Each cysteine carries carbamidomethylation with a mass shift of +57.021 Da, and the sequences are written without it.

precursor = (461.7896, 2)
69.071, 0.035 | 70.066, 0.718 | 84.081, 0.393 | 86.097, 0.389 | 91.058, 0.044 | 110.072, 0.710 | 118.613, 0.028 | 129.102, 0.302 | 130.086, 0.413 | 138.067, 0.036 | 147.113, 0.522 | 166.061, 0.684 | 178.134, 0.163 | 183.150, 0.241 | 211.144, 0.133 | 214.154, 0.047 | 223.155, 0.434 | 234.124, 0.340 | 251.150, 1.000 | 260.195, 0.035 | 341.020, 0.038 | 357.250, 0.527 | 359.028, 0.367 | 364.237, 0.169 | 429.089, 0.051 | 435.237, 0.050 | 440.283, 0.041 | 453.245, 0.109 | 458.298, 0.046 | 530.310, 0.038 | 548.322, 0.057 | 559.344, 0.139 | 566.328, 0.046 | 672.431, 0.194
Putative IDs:
- IHITTPIK	near certain
Mass error: -0.1 ppm | Matched intensity: 77% | Bonds covered: 6 of 7 | Precursor neutral mass: 921.565 Da
Explained peaks: 147.113 (y1) | 260.195 (y2) | 357.250 (y3) | 458.298 (y4) | 559.344 (y5) | 672.431 (y6) | 251.150 (b2) | 364.237 (b3) | 566.328 (b5) | 129.102 (y1-H2O) | 130.086 (y1-NH3) | 440.283 (y4-H2O) | 548.322 (b5-H2O) | 223.155 (a2) | 183.150 (internal PI-CO) | 211.144 (internal PI) | 453.245 (internal HITT) | 70.066 (P immonium) | 84.081 (K-NH3 immonium) | 86.097 (L/I immonium) | 110.072 (H immonium)

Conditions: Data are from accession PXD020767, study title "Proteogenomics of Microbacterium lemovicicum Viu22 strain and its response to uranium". The sample was sourced from Microbacterium sp. LEw-1055. The peptides come from proteins digested with trypsin. The instrument used was Q Exactive HF.